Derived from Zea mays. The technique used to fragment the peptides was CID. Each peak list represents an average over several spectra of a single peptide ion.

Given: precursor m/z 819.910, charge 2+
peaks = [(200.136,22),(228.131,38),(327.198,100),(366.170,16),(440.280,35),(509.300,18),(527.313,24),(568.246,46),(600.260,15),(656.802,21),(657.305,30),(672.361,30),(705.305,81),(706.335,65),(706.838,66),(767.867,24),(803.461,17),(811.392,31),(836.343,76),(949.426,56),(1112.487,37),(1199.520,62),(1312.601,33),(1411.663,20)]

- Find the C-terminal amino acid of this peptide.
  K = lysine.

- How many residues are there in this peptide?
  It contains 13 residues.

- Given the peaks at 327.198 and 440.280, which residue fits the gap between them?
  The separation is 113.082, consistent with leucine or isoleucine (L/I) at residue mass 113.084.

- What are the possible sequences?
  1. NIVLSYLMHNC(+57.02)FK [0.99]

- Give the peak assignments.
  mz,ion
568.25,y4
705.31,y5
836.34,y6
949.43,y7
1112.49,y8
1199.52,y9
600.26,y9++
1312.60,y10
656.80,y10++
1411.66,y11
706.34,y11++
228.13,b2
327.20,b3
440.28,b4
527.31,b5
803.46,b7
509.30,b5-H2O
672.36,b6-H2O
200.14,a2
811.39,p-NH3++
657.31,y10++ 13C
706.84,y11++ 13C